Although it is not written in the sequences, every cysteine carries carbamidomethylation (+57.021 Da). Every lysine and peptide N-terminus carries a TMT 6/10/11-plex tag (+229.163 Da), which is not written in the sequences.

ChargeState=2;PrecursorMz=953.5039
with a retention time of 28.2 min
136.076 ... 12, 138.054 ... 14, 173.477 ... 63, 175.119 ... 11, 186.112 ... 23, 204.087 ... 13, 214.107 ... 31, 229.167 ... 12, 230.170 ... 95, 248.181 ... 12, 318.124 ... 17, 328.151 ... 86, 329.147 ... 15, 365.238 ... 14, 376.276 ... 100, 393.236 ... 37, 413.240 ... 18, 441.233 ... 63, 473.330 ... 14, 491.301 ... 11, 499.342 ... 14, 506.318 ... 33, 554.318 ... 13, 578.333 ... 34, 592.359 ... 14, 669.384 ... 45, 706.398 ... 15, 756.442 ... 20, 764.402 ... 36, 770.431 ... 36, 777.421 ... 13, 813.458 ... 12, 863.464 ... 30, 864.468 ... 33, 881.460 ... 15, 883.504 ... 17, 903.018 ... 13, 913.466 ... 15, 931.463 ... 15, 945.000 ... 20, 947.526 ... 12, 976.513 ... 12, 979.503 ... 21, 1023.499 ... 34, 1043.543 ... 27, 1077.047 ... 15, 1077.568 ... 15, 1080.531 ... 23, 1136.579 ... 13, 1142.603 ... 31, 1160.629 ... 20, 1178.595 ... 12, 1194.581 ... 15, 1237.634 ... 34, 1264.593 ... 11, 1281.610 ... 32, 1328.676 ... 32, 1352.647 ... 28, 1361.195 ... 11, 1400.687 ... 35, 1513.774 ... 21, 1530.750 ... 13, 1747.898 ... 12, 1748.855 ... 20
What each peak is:
  376.276 y1
  491.301 y2
  578.333 y3
  764.402 y5
  863.464 y6
  1023.499 y7
  1136.579 y8
  1237.634 y9
  1400.687 y10
  1513.774 y11
  393.236 b1
  506.318 b2
  669.384 b3
  770.431 b4
  883.504 b5
  1043.543 b6
  1142.603 b7
  1328.676 b9
  1530.750 b11
  365.238 a1
  945.000 p-NH3(2+)
  136.076 Imm-Y
  230.170 whole tag
  864.468 y6 isotope
Putative IDs:
1) YLYTLCVADSDK (confidence 99%)
Precursor mass error: -1.4 ppm
Share of listed intensity explained: 50%
Backbone bonds with an ion: 10 of 11
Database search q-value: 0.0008
Protein match: 60S ribosomal protein L38 (CHLRE_07g325746v5, Q8GUQ9)
Location: 41-52
Measured neutral mass: 1904.993 Da
Order not fixed by the main ion series: A8-D9

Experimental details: Sample species: Chlamydomonas reinhardtii. Sample conditions: material: extracellular vesicles from culture medium. Enzyme: trypsin. Which instrument and fragmentation? Orbitrap Fusion and HCD.